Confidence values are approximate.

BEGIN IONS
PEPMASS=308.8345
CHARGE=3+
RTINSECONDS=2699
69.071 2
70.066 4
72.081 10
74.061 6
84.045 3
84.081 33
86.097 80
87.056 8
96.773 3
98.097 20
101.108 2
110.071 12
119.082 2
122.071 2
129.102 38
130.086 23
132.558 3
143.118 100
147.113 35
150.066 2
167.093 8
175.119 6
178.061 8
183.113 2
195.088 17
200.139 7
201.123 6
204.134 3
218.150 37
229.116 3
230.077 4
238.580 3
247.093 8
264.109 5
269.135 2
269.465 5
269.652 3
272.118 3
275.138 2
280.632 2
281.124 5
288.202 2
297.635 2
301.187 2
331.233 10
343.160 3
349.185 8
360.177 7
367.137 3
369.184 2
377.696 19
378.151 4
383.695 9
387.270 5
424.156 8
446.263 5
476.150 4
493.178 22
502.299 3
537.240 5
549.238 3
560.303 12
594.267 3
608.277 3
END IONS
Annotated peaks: 147.11 -> y1; 74.06 -> y1²⁺; 218.15 -> y2; 331.23 -> y3; 446.26 -> y4; 560.30 -> y5; 349.19 -> y6²⁺; 377.70 -> y7²⁺; 594.27 -> b5; 297.64 -> b5²⁺; 129.10 -> y1-H2O; 130.09 -> y1-NH3; 201.12 -> y2-NH3; 369.18 -> y7-NH3²⁺; 143.12 -> a1; 200.14 -> a2; 167.09 -> internal GH-CO; 195.09 -> internal GH; 229.12 -> internal DL; 230.08 -> internal ND; 343.16 -> internal NDL; 367.14 -> internal HND; 424.16 -> internal GHND; 84.08 -> Imm-K-NH3; 86.10 -> Imm-L/I; 87.06 -> Imm-N; 101.11 -> Imm-K; 110.07 -> Imm-H
Peptide: (cam)-LGHNDLAK
Confidence: 85%
Molecular formula: C39H65N13O13; Error: -0.9 ppm; Cleavages seen: 7 of 7; Neutral mass: 923.482 Da

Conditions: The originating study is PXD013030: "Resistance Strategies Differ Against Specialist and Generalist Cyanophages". Sample details: organism: Synechococcus; treatment: cyanophage infection. Digestion of the proteins employed trypsin. Spectra from Q Exactive, fragmentation method HCD.